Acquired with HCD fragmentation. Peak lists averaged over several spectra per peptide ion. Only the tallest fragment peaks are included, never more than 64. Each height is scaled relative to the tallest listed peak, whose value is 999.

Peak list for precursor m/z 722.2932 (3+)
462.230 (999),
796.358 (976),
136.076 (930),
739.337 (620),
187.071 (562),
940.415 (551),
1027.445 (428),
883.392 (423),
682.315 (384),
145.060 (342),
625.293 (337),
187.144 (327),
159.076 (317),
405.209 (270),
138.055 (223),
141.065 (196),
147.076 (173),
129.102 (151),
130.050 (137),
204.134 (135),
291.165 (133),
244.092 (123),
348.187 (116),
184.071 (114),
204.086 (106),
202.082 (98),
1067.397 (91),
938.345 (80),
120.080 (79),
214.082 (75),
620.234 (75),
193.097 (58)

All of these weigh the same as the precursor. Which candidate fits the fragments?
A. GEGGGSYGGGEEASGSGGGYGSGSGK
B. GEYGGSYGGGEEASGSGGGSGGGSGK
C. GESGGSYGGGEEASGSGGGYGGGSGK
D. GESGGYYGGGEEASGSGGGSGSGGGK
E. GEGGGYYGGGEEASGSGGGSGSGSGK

C: GESGGSYGGGEEASGSGGGYGGGSGK.

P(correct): 0.99
Annotation:
- y6, 462.23
- y10, 796.36
- imm Y, 136.08
- y9, 739.34
- b2, 187.07
- y12, 940.42
- y13, 1027.45
- y11, 883.39
- y8, 682.32
- internal SG, 145.06
- y7, 625.29
- a2, 159.08
- y5, 405.21
- y1-H2O, 129.10
- y2, 204.13
- y3, 291.17
- internal GGE, 244.09
- y4, 348.19
- internal SGG-H2O, 184.07
- internal SGG, 202.08
- b12, 1067.40
- b11, 938.35
- b7-H2O, 620.23